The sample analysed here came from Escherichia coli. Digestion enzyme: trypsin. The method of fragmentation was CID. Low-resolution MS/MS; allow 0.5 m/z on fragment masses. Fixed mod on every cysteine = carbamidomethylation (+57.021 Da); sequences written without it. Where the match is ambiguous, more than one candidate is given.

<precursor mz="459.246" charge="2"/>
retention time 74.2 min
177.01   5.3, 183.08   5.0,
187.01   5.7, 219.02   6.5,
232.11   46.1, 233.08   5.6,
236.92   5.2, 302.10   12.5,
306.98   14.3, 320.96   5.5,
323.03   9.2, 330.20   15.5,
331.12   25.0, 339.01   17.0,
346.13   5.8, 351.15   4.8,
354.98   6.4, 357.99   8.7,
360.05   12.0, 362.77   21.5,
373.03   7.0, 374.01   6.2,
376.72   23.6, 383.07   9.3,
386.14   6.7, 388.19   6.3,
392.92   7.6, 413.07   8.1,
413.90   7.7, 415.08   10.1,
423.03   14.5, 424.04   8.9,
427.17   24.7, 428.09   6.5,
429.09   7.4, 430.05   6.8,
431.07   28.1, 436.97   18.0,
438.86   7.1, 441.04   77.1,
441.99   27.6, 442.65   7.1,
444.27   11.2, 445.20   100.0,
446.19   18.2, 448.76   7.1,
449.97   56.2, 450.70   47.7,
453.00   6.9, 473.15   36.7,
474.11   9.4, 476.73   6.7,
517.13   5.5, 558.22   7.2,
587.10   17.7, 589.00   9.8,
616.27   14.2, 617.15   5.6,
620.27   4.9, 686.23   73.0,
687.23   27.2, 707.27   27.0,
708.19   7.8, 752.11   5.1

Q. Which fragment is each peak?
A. 232.11 -> y2+, 330.20 -> y6++, 331.12 -> y3+, 360.05 -> b3+, 445.20 -> y4+, 446.19 -> y4+ M+1, 449.97 -> precursor-H2O++, 473.15 -> b4+, 474.11 -> b4+ M+1, 558.22 -> y5+, 587.10 -> b5+, 686.23 -> b6+, 687.23 -> b6+ M+1

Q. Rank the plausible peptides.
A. (-17.03)-QFTINVGR, probability 0.95